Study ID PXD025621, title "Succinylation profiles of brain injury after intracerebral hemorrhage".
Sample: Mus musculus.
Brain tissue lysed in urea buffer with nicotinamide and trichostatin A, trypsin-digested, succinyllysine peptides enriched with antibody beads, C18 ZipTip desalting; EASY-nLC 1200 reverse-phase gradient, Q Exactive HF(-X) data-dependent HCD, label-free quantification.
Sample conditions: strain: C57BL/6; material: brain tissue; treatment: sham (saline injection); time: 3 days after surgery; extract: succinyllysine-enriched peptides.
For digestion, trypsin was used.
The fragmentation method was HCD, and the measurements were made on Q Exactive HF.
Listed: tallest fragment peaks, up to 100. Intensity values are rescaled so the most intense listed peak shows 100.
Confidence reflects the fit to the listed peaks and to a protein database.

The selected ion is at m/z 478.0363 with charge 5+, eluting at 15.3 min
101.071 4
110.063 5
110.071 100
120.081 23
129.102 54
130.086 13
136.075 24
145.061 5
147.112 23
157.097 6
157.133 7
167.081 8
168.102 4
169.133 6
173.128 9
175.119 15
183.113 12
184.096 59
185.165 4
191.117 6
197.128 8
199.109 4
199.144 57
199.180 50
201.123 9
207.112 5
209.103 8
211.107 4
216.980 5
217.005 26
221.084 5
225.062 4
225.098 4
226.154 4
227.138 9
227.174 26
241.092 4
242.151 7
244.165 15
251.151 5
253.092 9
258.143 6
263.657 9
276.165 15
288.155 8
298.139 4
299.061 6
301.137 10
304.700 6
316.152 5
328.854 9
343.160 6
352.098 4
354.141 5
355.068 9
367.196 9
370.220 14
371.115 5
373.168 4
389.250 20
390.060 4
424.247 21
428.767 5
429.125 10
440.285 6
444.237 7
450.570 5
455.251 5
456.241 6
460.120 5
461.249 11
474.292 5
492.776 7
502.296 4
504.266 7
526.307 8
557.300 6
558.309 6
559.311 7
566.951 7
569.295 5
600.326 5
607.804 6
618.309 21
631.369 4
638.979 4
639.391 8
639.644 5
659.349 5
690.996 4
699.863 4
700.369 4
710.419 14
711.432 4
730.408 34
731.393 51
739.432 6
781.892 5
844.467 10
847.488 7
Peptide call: K(succ)SGVTDHYALDDHHALHLTR
Confidence: high, 99%
Mods: succinylation on K1
Formula: C103H156N32O34
Monoisotopic mass: 2385.1462 Da
Precursor mass error: -0.4 ppm
Bonds covered: 15 of 19
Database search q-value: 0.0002
Organism: Mus musculus
Measured neutral mass: 2385.145 Da
Order taken from the database: K1-S2, T5-D6, H7-Y8, A9-L10
Peak annotations: immonium H at 110.07, immonium Y at 136.08, y7++ at 424.25, y3 at 389.25, y1 at 175.12, y2 at 276.17, y6 at 710.42, a1 at 201.12, y8+++ at 328.85, y4++ at 263.66, y9+++ at 367.20, y5 at 639.39, y4 at 526.31, a2 at 288.16, y14+++ at 566.95, y7 at 847.49, y8++ at 492.78, internal GVT at 258.14, y10++ at 607.80, b2 at 316.15, internal TDH at 354.14, b2-H2O at 298.14, y12++ M+1 at 700.37, y12++ at 699.86, b3 at 373.17, y18+++ at 691.00, y16+++ at 638.98